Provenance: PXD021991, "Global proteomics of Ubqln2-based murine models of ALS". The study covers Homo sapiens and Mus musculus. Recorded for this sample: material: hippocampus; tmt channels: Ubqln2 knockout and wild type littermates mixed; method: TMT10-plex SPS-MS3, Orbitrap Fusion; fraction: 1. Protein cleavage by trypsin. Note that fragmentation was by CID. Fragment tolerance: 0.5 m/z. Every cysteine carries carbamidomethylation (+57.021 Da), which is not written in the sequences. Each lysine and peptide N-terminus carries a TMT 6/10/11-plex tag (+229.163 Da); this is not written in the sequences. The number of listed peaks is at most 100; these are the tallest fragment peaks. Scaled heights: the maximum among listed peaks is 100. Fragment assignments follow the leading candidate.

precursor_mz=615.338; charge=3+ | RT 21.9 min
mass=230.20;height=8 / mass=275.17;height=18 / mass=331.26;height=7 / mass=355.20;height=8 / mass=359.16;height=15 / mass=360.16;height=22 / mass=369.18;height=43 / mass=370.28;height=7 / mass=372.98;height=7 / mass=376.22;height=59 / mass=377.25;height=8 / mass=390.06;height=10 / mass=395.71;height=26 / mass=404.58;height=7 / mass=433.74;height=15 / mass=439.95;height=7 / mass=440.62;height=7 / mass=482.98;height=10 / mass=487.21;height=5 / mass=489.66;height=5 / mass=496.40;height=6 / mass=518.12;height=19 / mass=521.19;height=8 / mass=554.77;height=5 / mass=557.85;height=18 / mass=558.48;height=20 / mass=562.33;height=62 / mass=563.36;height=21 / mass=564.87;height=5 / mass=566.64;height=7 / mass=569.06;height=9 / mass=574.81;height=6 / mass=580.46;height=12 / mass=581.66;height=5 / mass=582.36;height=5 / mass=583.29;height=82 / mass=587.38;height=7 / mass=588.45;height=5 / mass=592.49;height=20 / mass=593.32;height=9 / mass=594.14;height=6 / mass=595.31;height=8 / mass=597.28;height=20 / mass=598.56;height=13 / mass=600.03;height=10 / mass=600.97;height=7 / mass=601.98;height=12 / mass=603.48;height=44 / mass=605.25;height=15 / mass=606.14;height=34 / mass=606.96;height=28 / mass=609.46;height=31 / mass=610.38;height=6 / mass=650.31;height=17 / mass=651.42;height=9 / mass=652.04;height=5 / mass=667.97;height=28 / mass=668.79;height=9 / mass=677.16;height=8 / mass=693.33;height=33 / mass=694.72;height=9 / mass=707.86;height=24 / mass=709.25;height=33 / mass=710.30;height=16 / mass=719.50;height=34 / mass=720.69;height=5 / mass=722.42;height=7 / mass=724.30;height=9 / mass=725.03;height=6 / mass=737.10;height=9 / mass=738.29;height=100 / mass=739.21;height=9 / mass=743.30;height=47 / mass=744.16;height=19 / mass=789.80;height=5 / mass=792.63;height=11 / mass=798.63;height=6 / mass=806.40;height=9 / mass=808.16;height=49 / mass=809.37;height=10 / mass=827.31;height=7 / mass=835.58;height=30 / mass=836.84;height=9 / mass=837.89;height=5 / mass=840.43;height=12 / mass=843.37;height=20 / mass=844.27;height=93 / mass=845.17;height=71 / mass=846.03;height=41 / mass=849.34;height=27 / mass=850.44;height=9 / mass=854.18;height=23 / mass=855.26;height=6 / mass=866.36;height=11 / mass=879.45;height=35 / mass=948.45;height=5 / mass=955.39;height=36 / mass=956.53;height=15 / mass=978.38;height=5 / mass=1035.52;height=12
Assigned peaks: 369.18 [y3 +PPR] | 866.36 [y8] | 433.74 [y8++] | 707.86 [y14++] | 743.30 [y15++ +A] | 359.16 [b1 +E] | 487.21 [b3 +AG] | 650.31 [b4 +Y] | 879.45 [b7 +SAA] | 978.38 [b8 +V] | 1035.52 [b9 +G] | 738.29 [b13++] | 835.58 [b15++ +PP] | 331.26 [a1] | 609.46 [precursor-H2O+++] | 370.28 [y3 M+1] | 651.42 [b4 M+1]
Proposed peptides:
- EAGYSAAVGVGQRPPR, very high
Monoisotopic mass: 1842.9903 Da | Explained intensity: 22% | Bonds covered: 9 of 15 | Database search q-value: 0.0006 | From protein: IQ motif and SEC7 domain-containing protein 2 (Iqsec2, Q5DU25) | Position in protein: 185-200 | Organism: Mus musculus